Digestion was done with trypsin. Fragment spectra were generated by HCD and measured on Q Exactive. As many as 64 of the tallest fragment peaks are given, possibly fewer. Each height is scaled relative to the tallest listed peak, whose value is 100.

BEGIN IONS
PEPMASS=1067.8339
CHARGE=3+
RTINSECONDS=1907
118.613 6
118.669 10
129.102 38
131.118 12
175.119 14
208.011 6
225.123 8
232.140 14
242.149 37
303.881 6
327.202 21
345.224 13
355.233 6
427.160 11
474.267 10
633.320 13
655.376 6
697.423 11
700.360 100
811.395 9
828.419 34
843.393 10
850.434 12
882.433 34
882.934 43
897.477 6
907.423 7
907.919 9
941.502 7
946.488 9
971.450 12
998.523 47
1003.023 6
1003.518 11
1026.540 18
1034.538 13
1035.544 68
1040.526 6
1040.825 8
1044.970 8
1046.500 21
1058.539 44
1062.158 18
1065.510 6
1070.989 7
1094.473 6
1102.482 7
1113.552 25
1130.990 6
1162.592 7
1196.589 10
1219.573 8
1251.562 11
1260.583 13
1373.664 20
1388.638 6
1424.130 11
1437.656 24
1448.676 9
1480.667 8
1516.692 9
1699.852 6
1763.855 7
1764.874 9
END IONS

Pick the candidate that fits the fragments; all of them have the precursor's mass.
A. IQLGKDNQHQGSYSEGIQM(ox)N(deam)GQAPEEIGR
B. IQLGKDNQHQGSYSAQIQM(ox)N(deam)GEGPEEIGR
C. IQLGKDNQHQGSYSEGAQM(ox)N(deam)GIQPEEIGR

IQLGKDNQHQGSYSEGAQM(ox)N(deam)GIQPEEIGR, candidate C.

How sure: very strong, 99%
Labelled peaks:
175.119 y1
225.123 b2-NH3
232.140 y2
242.149 b2
345.224 y3
355.233 b3
474.267 y4
655.376 b6
700.360 y6
811.395 y7-NH3
828.419 y7
843.393 b15 2+
897.477 b8
907.423 b17 2+
907.919 b17 2+ M+1
941.502 y8
971.450 b18 2+
998.523 y9
1034.538 b9
1044.970 b19 2+
1046.500 precursor-CH4SO 3+
1062.158 precursor-NH3 3+
1102.482 b20 2+
1113.552 y10
1130.990 b21 2+
1162.592 b10
1196.589 y11-CH4SO
1251.562 b23 2+
1260.583 y11
1388.638 y12
1424.130 y26 2+
1448.676 y27-CH4SO 2+
1480.667 y27 2+
1516.692 y14